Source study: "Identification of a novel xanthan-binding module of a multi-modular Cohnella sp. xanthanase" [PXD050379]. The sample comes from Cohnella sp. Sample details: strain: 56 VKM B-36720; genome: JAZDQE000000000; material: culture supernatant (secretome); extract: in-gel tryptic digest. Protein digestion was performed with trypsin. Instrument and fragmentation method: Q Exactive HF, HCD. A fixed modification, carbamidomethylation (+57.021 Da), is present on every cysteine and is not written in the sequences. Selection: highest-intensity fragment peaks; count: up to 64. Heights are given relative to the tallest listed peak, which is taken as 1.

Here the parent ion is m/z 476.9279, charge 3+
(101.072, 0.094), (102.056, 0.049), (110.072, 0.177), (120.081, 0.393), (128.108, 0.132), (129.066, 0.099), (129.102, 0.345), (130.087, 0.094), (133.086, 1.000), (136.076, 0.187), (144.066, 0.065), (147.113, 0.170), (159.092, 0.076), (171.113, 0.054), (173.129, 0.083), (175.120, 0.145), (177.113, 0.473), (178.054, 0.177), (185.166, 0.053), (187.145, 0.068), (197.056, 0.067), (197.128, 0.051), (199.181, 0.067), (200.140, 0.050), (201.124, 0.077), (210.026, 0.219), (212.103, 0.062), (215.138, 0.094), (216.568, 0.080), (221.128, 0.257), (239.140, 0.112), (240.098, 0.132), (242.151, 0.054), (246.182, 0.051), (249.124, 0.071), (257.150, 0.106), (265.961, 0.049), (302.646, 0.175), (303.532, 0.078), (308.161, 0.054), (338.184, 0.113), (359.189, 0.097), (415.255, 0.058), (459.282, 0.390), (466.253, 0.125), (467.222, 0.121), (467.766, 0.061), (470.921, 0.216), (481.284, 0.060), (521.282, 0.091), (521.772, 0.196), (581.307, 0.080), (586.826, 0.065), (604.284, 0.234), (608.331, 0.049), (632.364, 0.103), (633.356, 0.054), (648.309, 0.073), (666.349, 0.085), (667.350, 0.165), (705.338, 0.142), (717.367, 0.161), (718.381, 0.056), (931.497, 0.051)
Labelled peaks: none
Best match: not identified
Measured neutral mass: 1427.762 Da